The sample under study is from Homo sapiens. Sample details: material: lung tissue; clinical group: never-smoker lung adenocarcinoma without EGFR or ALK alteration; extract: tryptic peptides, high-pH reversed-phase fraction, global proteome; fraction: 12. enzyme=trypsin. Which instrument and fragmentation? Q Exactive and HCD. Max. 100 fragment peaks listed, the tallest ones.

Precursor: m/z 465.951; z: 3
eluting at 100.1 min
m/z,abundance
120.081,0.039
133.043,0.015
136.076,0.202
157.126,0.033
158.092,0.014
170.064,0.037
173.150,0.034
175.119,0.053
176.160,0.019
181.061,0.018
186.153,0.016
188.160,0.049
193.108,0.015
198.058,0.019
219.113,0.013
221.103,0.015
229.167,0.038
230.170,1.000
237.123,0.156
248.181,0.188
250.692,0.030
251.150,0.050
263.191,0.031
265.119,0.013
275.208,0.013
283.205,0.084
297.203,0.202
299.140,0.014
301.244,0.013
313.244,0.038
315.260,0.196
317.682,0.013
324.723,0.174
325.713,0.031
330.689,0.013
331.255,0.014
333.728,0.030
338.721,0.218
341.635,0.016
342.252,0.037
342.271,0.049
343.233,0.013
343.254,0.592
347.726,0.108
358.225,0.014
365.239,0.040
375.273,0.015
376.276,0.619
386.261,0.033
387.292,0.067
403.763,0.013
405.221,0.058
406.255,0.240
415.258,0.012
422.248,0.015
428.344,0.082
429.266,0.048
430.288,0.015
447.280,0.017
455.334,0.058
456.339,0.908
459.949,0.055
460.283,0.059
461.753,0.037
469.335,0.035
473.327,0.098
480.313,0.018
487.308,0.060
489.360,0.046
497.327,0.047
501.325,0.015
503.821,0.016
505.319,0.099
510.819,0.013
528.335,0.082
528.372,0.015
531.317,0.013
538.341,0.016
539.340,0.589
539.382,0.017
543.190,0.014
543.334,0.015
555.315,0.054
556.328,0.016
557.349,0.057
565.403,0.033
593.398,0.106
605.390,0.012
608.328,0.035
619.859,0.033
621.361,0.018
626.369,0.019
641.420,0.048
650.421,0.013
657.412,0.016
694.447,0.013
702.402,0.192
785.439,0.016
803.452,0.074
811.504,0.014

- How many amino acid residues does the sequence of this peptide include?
  7 amino acid residues.

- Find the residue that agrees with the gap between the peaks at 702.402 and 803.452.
  Delta = 101.050; match: threonine (T) (residue mass 101.048).

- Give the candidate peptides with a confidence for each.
  1) (+229.16)-ILHTYYK(+229.16) (0.99)

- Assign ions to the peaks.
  [(376.276, "y1"), (539.340, "y2"), (702.402, "y3"), (803.452, "y4"), (343.254, "b1"), (456.339, "b2"), (593.398, "b3"), (297.203, "b3++"), (694.447, "b4"), (347.726, "b4++"), (785.439, "y4-H2O"), (461.753, "y5-H2O++"), (338.721, "b4-H2O++"), (315.260, "a1"), (428.344, "a2"), (565.403, "a3"), (459.949, "prec-H2O+++"), (237.123, "int(TY-CO)"), (251.150, "int(LH)"), (265.119, "int(TY)"), (136.076, "Imm-Y"), (230.170, "cleaved tag"), (460.283, "prec-H2O+++ isotope")]

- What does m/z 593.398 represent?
  m/z 593.398 represents b3, namely the first 3 residues (ILH), charge 1+.